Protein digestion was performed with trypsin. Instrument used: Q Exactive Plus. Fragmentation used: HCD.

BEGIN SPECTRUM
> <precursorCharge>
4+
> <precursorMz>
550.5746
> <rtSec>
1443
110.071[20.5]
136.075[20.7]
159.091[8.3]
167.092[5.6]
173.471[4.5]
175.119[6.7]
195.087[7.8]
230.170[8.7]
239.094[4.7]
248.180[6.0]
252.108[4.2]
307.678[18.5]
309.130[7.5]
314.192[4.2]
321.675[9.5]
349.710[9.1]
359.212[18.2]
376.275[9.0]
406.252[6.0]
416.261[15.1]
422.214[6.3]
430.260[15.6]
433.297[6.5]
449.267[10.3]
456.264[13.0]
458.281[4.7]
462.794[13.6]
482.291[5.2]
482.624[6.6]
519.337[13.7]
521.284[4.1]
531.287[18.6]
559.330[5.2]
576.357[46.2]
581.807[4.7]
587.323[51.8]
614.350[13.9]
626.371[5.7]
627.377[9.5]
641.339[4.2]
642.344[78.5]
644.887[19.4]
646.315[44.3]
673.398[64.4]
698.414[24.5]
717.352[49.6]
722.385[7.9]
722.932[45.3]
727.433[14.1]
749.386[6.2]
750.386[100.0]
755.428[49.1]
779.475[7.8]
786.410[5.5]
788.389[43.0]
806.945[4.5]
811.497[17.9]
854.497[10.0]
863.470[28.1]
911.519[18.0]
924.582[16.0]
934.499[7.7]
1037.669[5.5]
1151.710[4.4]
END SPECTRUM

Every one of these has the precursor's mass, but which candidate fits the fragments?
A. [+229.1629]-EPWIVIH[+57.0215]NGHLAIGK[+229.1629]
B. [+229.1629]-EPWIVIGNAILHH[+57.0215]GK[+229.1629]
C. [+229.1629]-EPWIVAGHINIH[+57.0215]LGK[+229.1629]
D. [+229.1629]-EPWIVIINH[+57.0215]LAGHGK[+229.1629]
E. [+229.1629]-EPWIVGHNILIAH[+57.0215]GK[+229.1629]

E, that is, [+229.1629]-EPWIVGHNILIAH[+57.0215]GK[+229.1629]. b and y ions that find a matching peak: 14 for A, 14 for B, 12 for C, 18 for D and 27 for E.

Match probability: 90%
Assigned peaks: 376.275: y1+; 433.297: y2+; 627.377: y3+; 314.192: y3++; 698.414: y4+; 349.710: y4++; 811.497: y5+; 406.252: y5++; 924.582: y6+; 462.794: y6++; 1037.669: y7+; 519.337: y7++; 1151.710: y8+; 576.357: y8++; 644.887: y9++; 430.260: y9+++; 673.398: y10++; 449.267: y10+++; 722.932: y11++; 482.291: y11+++; 779.475: y12++; 359.212: b1+; 456.264: b2+; 642.344: b3+; 755.428: b4+; 854.497: b5+; 911.519: b6+; 614.350: a3+; 727.433: a4+; 167.092: int GH-CO; 195.087: int GH; 252.108: int HN; 309.130: int GHN; 422.214: int GHNI; 110.071: Imm-H; 159.091: Imm-W; 230.170: intact tag; 482.624: y11+++ M+1